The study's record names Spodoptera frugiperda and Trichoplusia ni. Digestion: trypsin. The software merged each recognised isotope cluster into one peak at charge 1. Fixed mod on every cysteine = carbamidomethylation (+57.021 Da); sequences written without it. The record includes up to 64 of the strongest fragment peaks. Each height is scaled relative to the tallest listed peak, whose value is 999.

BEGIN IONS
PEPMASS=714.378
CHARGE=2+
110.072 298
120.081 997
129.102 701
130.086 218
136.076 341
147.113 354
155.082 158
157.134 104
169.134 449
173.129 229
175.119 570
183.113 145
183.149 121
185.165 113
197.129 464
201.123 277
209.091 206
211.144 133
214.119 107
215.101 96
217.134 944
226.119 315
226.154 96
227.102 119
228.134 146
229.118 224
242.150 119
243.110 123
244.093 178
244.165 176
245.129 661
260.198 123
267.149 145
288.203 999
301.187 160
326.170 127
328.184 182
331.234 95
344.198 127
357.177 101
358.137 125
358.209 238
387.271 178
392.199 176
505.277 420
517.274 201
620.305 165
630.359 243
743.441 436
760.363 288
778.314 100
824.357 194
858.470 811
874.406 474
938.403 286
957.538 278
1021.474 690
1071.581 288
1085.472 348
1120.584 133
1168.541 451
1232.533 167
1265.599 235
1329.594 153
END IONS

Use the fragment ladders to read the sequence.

At charge 2+, a precursor m/z of 714.378 gives a neutral mass of 1426.741 Da.

In the y series, reading runs from the C-terminus and begins at water plus a proton (19.018):
y1 175.119: +156.101 = R
y2 288.203: +113.084 = L/I
y4 517.274: +229.071 = a gap that could be D + N
y5 630.359: +113.085 = L/I
y6 743.441: +113.082 = L/I
y7 858.470: +115.029 = D
y8 957.538: +99.068 = V
y9 1071.581: +114.043 = N
Final y -> MH+: 356.17 = an open gap

From the N-terminus, the b series, with one proton (1.007) as its origin:
b2 229.118: +228.111 = a gap that could be D + L/I, or E + V, or M + P
b3 357.177: +128.059 = Q

These singly charged ions give only part of the sequence: <gap 228.111>QNVDLL<gap 229.071>LR. L = Leu or Ile.

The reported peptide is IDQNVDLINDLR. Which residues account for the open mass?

Gap 228.111 -> ID (228.111)
Gap 229.071 -> ND (229.070)
Peptide mass: 1426.742 Da (calculated).

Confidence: 0.99
Identified fragments:
  175.119 y1
  201.123 a2
  229.118 b2
  288.203 y2
  328.184 int(VDL)
  357.177 b3
  358.137 int(DQN)
  517.274 y4
  630.359 y5
  743.441 y6
  858.470 y7
  957.538 y8
  1071.581 y9